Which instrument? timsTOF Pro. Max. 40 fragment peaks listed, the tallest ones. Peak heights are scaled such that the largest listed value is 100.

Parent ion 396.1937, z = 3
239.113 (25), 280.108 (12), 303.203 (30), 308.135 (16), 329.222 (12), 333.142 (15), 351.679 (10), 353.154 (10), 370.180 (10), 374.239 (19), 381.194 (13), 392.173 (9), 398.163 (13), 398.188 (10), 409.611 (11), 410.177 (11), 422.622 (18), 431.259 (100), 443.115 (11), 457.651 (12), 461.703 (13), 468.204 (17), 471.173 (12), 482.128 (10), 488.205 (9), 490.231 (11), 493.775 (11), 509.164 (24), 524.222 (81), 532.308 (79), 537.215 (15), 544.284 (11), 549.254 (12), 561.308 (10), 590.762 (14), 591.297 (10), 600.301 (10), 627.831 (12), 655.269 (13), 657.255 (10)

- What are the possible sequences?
  THGGGGGMTGAVGK
Confidence in the match: 0.99

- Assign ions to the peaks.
  b2 239.113; y3 303.203; y8-H2O^2 351.679; b4 353.154; y4 374.239; b5-H2O 392.173; b10-H2O^2 398.163; b5 410.177; y5 431.259; b7 524.222; y6 532.308; b8 655.269

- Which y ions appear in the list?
  y3, y4, y5 and y6.

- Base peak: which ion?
  It is y5 at m/z 431.259: the last 5 residues (GAVGK), charge 1+.